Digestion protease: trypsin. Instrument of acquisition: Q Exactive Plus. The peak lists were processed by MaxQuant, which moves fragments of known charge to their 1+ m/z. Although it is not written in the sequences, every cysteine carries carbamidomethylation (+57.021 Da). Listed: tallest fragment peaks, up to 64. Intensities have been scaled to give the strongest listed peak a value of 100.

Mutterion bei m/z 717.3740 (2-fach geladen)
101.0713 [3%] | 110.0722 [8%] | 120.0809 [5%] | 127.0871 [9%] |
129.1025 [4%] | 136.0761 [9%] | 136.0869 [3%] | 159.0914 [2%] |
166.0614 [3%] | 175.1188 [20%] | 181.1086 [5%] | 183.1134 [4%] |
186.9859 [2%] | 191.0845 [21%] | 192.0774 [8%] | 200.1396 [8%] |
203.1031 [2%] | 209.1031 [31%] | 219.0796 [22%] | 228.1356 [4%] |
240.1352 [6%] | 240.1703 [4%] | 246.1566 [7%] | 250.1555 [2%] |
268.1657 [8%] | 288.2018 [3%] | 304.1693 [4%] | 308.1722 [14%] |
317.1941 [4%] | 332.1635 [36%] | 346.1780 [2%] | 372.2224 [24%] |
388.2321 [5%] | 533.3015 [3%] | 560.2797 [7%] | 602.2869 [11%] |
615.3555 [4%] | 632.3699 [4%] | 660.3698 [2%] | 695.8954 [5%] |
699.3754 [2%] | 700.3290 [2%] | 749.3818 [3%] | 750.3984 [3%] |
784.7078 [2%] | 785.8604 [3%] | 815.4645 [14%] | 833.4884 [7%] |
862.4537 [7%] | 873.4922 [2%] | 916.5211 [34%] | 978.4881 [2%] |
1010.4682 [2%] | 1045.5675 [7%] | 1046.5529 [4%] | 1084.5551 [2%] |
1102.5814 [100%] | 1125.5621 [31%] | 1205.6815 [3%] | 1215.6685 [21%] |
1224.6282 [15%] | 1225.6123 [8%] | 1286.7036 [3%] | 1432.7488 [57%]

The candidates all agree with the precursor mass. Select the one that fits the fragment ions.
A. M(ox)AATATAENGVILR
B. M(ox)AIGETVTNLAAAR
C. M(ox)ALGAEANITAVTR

The answer is B. Number of matched b and y ions: 5 for A, 13 for B and 7 for C.

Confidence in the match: 99%
Identified fragments: {"y1": 175.12, "y2": 246.16, "y3": 317.19, "y4": 388.23, "y6": 615.36, "y8": 815.46, "y9": 916.52, "y10": 1045.57, "y11": 1102.58, "y12": 1215.67, "y13": 1286.70, "b2": 219.08, "b3": 332.16, "y7-NH3": 699.38, "b3-CH4SO": 268.17, "b7-H2O": 700.33, "a2": 191.08, "a3": 304.17, "internal NL-CO": 200.14, "internal NL": 228.14}